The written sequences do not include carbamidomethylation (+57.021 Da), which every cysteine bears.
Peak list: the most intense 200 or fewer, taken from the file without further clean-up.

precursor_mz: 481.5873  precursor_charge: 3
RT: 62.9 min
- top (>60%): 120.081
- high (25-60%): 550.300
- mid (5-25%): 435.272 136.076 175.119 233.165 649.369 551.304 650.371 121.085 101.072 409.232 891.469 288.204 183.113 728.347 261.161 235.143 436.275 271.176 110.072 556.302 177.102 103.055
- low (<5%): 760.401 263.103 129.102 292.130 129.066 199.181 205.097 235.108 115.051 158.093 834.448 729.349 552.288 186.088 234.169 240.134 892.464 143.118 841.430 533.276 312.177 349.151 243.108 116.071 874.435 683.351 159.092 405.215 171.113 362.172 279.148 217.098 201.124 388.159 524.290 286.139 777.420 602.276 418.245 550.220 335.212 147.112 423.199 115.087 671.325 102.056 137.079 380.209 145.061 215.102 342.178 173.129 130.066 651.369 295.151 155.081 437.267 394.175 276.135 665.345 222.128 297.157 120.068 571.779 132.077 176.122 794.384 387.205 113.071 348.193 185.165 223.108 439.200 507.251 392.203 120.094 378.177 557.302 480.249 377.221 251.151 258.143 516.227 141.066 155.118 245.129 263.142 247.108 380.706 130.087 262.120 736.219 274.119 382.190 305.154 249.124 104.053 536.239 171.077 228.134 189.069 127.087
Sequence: FLSGFGGQVDFIR
Estimated probability: 0.99
Modified residues: none
Error: +3.2 ppm
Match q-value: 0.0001
Order taken from the database: F1-L2
Fragment matches:
* 175.12 = y1
* 288.20 = y2
* 435.27 = y3
* 550.30 = y4
* 649.37 = y5
* 777.42 = y6
* 834.45 = y7
* 891.47 = y8
* 261.16 = b2
* 348.19 = b3
* 405.22 = b4
* 552.29 = b5
* 794.38 = b8
* 158.09 = y1-NH3
* 271.18 = y2-NH3
* 418.25 = y3-NH3
* 533.28 = y4-NH3
* 760.40 = y6-NH3
* 380.21 = y6-H2O^2
* 380.71 = y6-NH3^2
* 874.44 = y8-NH3
* 387.21 = b4-H2O
* 233.17 = a2
* 377.22 = a4
* 524.29 = a5
* 115.05 = GG internal
* 145.06 = SG internal
* 173.13 = LS-CO internal
* 177.10 = GF-CO internal
* 183.11 = LS-H2O internal
* 186.09 = GQ internal
* 201.12 = LS internal
* 205.10 = GF internal
* 215.10 = VD internal
* 228.13 = QV internal
* 235.11 = DF-CO internal
* 243.11 = GGQ internal
* 262.12 = GFG internal
* 263.10 = DF internal
* 274.12 = SGF-H2O internal
* 292.13 = SGF internal
* 342.18 = GGQV internal
* 349.15 = SGFG internal
* 362.17 = VDF internal
* 101.07 = immonium Q
* 120.08 = immonium F
* 121.09 = immonium F iso1
* 176.12 = y1 iso1
* 234.17 = a2 iso1
* 436.28 = y3 iso1
* 551.30 = y4 iso1
* 650.37 = y5 iso1
* 651.37 = y5 iso2

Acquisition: Enzyme used for proteolysis: trypsin. Dissociation method: HCD.